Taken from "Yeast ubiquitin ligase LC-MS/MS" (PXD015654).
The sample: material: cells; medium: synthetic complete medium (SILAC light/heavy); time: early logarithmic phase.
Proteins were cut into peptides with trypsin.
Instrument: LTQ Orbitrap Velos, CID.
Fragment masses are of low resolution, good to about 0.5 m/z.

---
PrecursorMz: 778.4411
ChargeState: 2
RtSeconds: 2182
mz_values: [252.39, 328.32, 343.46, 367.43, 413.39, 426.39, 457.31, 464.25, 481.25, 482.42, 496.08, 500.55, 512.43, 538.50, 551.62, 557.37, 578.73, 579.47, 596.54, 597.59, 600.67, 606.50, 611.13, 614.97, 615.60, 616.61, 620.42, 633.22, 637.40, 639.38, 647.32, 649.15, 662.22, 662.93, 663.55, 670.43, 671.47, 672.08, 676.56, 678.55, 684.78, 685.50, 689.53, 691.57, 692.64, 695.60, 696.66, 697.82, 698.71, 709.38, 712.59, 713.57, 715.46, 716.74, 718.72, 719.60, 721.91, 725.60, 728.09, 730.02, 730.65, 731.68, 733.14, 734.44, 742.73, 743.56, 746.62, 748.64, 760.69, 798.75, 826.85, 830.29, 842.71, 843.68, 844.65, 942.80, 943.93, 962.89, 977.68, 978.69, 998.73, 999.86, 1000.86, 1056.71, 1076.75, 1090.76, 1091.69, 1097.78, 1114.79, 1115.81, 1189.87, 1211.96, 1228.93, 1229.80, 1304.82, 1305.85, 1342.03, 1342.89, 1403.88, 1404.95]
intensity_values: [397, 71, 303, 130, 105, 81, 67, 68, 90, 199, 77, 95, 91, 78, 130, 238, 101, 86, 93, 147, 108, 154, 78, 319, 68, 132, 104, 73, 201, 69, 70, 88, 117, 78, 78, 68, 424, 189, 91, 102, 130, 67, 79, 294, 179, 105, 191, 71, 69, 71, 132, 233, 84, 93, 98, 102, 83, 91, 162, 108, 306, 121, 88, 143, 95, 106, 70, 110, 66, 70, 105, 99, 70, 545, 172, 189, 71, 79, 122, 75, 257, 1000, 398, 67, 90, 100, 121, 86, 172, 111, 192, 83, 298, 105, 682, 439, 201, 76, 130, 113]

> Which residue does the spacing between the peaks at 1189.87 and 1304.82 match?
The spacing comes out at 114.95. That corresponds to aspartate (D), residue mass 115.03.

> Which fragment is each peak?
- y2, 252.39
- b3, 328.32
- y3, 367.43
- y4, 482.42
- y9 2+, 500.55
- b5, 557.37
- b6-H2O, 596.54
- y11 2+, 614.97
- y5, 616.61
- y12 2+, 671.47
- a7, 685.50
- b7-H2O, 695.60
- y6-H2O, 712.59
- b7, 713.57
- y13 2+, 728.09
- y6, 730.65
- y6 isotope, 731.68
- a8, 798.75
- y7, 843.68
- y7 isotope, 844.65
- y8, 942.80
- y8 isotope, 943.93
- y9, 999.86
- y9 isotope, 1000.86
- b10-H2O, 1056.71
- y10-NH3, 1097.78
- y10, 1114.79
- y10 isotope, 1115.81
- b11, 1189.87
- y11, 1228.93
- y11 isotope, 1229.80
- b12, 1304.82
- b12 isotope, 1305.85
- y12, 1342.03
- y12 isotope, 1342.89
- b13, 1403.88
- b13 isotope, 1404.95

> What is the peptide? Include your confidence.
TLINDGVLNK[+6.0201]DDVK[+6.0201]
Certainty: secure

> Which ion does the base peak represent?
The signal at m/z 999.86 is annotated y9: the last 9 residues (GVLNKDDVK), charge 1+.

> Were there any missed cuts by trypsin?
Missed cleavages: none.